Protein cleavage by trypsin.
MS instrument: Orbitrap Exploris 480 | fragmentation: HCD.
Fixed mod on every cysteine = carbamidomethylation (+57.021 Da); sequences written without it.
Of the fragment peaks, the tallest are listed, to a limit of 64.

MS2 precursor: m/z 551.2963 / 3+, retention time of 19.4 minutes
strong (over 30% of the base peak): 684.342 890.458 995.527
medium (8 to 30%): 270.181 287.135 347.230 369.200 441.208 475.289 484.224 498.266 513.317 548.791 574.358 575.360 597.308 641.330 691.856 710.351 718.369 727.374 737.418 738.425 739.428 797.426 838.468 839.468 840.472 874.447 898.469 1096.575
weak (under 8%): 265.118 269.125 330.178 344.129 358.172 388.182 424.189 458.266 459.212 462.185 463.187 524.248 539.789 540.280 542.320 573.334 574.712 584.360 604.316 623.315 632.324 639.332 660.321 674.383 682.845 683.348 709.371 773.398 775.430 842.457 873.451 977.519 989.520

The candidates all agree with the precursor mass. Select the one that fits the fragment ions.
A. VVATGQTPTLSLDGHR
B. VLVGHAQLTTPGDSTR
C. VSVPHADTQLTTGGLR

Answer: A
Count the b and y ions that match: 14 for A, 0 for B and 1 for C.

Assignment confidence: 0.99
Interpreted peaks: 369.200 y3 | 484.224 y4 | 597.308 y5 | 684.342 y6 | 797.426 y7 | 898.469 y8 | 995.527 y9 | 498.266 y9(2+) | 1096.575 y10 | 548.791 y10(2+) | 641.330 y12(2+) | 691.856 y13(2+) | 727.374 y14(2+) | 270.181 b3 | 977.519 y9-H2O | 539.789 y10-H2O(2+) | 540.280 y10-NH3(2+) | 632.324 y12-H2O(2+) | 682.845 y13-H2O(2+) | 683.348 y13-NH3(2+) | 718.369 y14-H2O(2+) | 269.125 internal TGQ-H2O | 287.135 internal TGQ | 358.172 internal ATGQ | 388.182 internal TGQT
Looks chimeric with: EMTYVQSLK/2 at m/z 549.78, with 347.230 y3 | 475.289 y4 | 574.358 y5 | 737.418 y6 | 838.468 y7